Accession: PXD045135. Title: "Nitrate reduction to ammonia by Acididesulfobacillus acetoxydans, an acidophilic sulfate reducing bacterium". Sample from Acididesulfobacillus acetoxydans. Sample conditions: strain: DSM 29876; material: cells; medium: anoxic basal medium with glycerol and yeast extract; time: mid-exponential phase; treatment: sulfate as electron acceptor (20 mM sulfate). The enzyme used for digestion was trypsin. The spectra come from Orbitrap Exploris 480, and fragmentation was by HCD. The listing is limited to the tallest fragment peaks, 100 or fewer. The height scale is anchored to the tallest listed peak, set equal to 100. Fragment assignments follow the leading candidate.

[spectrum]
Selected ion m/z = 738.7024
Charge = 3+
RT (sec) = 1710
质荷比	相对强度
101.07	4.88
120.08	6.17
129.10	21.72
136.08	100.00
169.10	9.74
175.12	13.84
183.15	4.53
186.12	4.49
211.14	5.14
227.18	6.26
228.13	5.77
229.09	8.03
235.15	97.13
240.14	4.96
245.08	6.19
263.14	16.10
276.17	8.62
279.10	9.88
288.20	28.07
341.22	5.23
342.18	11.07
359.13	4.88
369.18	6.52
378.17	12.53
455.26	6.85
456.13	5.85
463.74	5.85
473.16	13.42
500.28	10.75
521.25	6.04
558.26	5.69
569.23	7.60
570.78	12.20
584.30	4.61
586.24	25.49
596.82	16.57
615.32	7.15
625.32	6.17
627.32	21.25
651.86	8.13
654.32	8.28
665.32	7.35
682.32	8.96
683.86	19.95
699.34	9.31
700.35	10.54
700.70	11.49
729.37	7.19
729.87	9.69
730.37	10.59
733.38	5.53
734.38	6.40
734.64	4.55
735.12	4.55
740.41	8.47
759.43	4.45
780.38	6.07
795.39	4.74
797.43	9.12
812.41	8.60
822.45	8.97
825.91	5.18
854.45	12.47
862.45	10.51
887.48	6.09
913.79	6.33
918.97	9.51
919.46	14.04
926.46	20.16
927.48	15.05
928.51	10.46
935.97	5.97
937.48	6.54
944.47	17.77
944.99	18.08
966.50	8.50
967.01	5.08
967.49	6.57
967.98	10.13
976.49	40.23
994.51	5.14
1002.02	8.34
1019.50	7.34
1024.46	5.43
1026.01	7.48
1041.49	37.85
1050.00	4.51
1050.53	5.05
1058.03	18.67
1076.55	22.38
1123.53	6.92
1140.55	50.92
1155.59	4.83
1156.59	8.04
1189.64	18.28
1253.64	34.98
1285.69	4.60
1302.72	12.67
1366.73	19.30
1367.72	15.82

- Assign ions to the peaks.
  120.08 -> immonium F | 136.08 -> immonium Y | 175.12 -> y1 | 227.18 -> internal-LL | 228.13 -> internal-NL | 229.09 -> internal-NN | 235.15 -> a2 | 245.08 -> internal-DE | 263.14 -> b2 | 276.17 -> y2 | 279.10 -> internal-YD | 341.22 -> internal-NLL | 342.18 -> internal-NNL | 378.17 -> b3 | 455.26 -> internal-NNLL | 463.74 -> y7^2+ | 473.16 -> internal-DENN | 521.25 -> y8^2+ | 570.78 -> y9^2+ | 627.32 -> y10^2+ | 651.86 -> y11-64^2+ | 683.86 -> y11^2+ | 740.41 -> y12^2+ | 795.39 -> y6-17 | 797.43 -> y13^2+ | 812.41 -> y6 | 854.45 -> y14^2+ | 918.97 -> y15^2+ | 919.46 -> y15^2+ iso1 | 926.46 -> y7 | 967.49 -> y16-18^2+ | 967.98 -> y16-17^2+ | 976.49 -> y16^2+ | 1024.46 -> y8-17 | 1041.49 -> y8 | 1076.55 -> y9-64 | 1123.53 -> y9-17 | 1140.55 -> y9 | 1156.59 -> b10-17 | 1189.64 -> y10-64 | 1253.64 -> y10 | 1302.72 -> y11-64 | 1366.73 -> y11

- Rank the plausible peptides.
  #1 VYDENNLLIVDNFM(ox)NKTR 99%

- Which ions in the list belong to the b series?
  b2 and b3.